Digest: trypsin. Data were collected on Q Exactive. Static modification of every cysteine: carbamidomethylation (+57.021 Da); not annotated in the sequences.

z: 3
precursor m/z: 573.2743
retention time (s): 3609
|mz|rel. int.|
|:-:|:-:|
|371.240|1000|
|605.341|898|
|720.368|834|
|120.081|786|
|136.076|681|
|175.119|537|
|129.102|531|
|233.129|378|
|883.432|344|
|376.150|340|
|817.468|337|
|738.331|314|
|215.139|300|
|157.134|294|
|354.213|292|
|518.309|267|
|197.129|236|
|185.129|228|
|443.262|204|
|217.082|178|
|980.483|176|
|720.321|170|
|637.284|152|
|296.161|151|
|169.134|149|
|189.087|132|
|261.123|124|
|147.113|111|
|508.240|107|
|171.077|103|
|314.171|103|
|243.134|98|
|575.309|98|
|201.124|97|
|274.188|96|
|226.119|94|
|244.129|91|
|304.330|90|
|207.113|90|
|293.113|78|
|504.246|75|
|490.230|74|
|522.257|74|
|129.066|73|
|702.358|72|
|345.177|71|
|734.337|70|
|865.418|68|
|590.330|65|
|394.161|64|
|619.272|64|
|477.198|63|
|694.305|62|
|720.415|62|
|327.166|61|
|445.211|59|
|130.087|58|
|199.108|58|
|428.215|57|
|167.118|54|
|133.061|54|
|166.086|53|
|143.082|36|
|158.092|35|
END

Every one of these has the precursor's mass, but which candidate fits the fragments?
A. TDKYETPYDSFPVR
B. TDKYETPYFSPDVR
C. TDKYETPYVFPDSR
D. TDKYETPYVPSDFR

Choice A (TDKYETPYDSFPVR). Series b and y, matched ions: 13 for A, 10 for B, 9 for C and 9 for D.

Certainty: very strong, 99%
Explained peaks:
imm(F): 120.081
imm(Y): 136.076
y1-NH3: 158.092
PV-CO internal: 169.134
y1: 175.119
a2: 189.087
PV internal: 197.129
TP internal: 199.108
b2: 217.082
PY-CO internal: 233.129
DK internal: 244.129
PY internal: 261.123
y2: 274.188
YE internal: 293.113
b3-H2O: 327.166
b3: 345.177
y3-NH3: 354.213
y3: 371.240
PYD internal: 376.150
YET internal: 394.161
TPYD internal: 477.198
b4-H2O: 490.230
b4: 508.240
y4: 518.309
KYET internal: 522.257
y5: 605.341
b5-H2O: 619.272
b5: 637.284
y6-H2O: 702.358
b6-H2O: 720.321
y6: 720.368
b6: 738.331
y7-H2O: 865.418
y7: 883.432
y8: 980.483